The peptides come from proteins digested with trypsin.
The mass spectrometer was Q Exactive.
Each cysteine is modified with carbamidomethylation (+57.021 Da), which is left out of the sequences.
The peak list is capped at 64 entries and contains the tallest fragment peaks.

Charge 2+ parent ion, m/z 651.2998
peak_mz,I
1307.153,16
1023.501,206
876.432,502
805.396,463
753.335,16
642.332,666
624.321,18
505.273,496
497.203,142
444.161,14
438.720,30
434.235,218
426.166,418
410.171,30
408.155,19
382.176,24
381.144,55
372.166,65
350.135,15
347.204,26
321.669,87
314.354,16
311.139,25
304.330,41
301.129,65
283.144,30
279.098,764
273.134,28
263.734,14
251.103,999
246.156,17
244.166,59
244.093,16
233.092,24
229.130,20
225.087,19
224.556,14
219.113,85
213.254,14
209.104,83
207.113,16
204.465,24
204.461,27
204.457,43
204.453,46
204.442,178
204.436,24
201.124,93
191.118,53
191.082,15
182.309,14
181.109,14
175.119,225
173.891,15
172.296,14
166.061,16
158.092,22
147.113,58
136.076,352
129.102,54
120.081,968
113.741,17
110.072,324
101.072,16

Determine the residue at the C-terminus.
Arginine (R).

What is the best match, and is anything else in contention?
DYFAYHASTAR (confidence 0.99)

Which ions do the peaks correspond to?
{"110.07": "immonium H", "120.08": "immonium F", "136.08": "immonium Y", "158.09": "y1-17", "175.12": "y1", "181.11": "internal HA-28", "191.12": "internal FA-28", "209.10": "internal HA", "219.11": "internal FA", "229.13": "y2-17", "246.16": "y2", "251.10": "a2", "273.13": "internal YH-28", "279.10": "b2", "283.14": "internal YF-28", "301.13": "internal YH", "311.14": "internal YF", "321.67": "y6^2", "347.20": "y3", "372.17": "internal AYH", "382.18": "internal YFA", "408.16": "b3-18", "426.17": "b3", "434.24": "y4", "438.72": "y8^2", "497.20": "b4", "505.27": "y5", "624.32": "y6-18", "642.33": "y6", "805.40": "y7", "876.43": "y8", "1023.50": "y9"}

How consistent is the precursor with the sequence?
The theoretical value, m/z 651.2991, yields a relative error of +1.1 ppm.

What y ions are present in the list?
y1, y2, y3, y4, y5, y6, y7, y8 and y9.